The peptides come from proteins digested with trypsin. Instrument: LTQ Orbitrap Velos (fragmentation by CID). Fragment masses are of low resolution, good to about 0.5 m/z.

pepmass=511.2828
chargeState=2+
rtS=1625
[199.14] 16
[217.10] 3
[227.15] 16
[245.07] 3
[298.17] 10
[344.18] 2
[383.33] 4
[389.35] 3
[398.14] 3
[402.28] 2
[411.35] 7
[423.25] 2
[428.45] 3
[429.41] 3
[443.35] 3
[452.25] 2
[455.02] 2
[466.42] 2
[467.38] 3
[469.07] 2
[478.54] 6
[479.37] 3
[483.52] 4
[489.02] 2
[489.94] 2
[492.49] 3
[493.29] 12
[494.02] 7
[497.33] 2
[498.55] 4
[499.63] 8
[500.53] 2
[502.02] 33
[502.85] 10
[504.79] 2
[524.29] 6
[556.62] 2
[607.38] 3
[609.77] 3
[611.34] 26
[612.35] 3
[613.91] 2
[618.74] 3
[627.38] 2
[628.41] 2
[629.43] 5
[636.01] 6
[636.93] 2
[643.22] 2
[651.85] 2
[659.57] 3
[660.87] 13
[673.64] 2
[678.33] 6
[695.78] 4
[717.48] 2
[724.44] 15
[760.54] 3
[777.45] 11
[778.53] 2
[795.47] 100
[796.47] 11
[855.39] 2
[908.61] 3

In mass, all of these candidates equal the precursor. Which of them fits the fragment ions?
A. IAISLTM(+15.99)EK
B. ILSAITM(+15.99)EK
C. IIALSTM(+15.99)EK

The answer is IIALSTM(+15.99)EK, option C.

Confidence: almost certain, 99%
Labelled peaks: 199.14 = a2, 227.15 = b2, 298.17 = b3, 383.33 = a4, 411.35 = b4, 423.25 = y3, 502.02 = parent-18^2+, 524.29 = y4, 611.34 = y5, 612.35 = y5 iso1, 724.44 = y6, 777.45 = y7-18, 795.47 = y7, 796.47 = y7 iso1, 908.61 = y8